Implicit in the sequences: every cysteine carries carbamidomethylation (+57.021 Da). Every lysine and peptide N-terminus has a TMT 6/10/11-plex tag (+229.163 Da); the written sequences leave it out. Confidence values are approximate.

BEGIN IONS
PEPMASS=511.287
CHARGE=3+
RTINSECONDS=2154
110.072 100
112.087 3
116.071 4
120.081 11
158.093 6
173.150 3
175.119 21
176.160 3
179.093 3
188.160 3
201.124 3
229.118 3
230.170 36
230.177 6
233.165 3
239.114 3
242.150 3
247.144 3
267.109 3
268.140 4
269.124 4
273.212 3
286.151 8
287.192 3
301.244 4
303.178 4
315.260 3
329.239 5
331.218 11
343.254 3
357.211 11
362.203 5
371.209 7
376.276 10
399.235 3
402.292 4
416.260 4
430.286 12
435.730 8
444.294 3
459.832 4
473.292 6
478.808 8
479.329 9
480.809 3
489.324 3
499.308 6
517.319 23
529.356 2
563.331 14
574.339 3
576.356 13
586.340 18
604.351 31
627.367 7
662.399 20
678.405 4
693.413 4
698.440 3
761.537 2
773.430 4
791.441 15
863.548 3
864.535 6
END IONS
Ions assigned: 175.119 y1 +R, 303.178 y2 +Q, 416.260 y3 +L, 563.331 y4 +F, 662.399 y5 +V, 791.441 y6 +E, 331.218 b1 +T, 430.286 b2 +V, 517.319 b3 +S, 604.351 b4 +S, 371.209 b5++ +H, 435.730 b6++ +E, 158.093 y1-NH3, 286.151 y2-NH3, 399.235 y3-NH3, 773.430 y6-H2O, 499.308 b3-H2O, 586.340 b4-H2O, 362.203 b5-H2O++, 402.292 a2, 489.324 a3, 576.356 a4, 201.124 int. EV-CO, 229.118 int. EV, 239.114 int. HE-CO, 242.150 int. LQ, 247.144 int. VF, 267.109 int. HE, 110.072 imm H, 112.087 imm R-NH3, 120.081 imm F, 230.170 cleaved tag
Sequence: TVSSHEVFLQR
Match probability: 0.99
Other candidates: none
Modified residues: only the fixed ones; Elemental formula: C65[13C]4H111N18[15N]O20; Monoisotopic mass: 1530.8357 Da; Matched intensity: 74%; Bond coverage: 10 of 10; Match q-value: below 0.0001; Protein: Sorting nexin-5 (SNX5, Q9Y5X3); Position in protein: 139-149; Organism: Homo sapiens; Neutral mass: 1530.839 Da; Stretches of unproven order: none

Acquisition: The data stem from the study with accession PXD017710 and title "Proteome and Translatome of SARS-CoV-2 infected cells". The sample was sourced from Homo sapiens. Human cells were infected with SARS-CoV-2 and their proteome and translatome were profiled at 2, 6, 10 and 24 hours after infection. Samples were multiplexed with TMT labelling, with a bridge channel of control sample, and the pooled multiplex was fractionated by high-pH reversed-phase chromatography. Recorded for this sample: run type: fraction series; material: cells; fraction: 7. enzyme=trypsin. Spectra were recorded on Q Exactive HF using HCD fragmentation.